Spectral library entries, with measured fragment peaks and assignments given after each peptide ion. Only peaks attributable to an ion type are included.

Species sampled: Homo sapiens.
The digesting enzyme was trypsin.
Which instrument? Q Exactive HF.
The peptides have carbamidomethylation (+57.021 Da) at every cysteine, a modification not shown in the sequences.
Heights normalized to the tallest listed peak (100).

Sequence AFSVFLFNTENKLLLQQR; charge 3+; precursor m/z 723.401
pic 120.081 intensité 100 (F immonium)
pic 191.118 intensité 60 (a2)
pic 288.134 intensité 31 (b3-H2O)
pic 219.112 intensité 29 (b2)
pic 657.401 intensité 24 (y5)
pic 752.414 intensité 22 (y12++)
pic 882.488 intensité 21 (y14++)
pic 544.321 intensité 13 (y4)
pic 159.113 intensité 13 (int SV-CO)
pic 770.490 intensité 12 (y6)
pic 306.146 intensité 10 (b3)
pic 975.527 intensité 10 (y16++)
pic 808.954 intensité 9 (y13++)
pic 187.106 intensité 8 (int SV)
pic 431.230 intensité 8 (y3)
pic 334.175 intensité 7 (int FSV)
pic 1012.612 intensité 6 (y8)
pic 101.071 intensité 6 (Q immonium)
pic 175.118 intensité 6 (y1)
pic 678.885 intensité 6 (y11++)
pic 387.202 intensité 6 (b4-H2O)
Conf.: near certain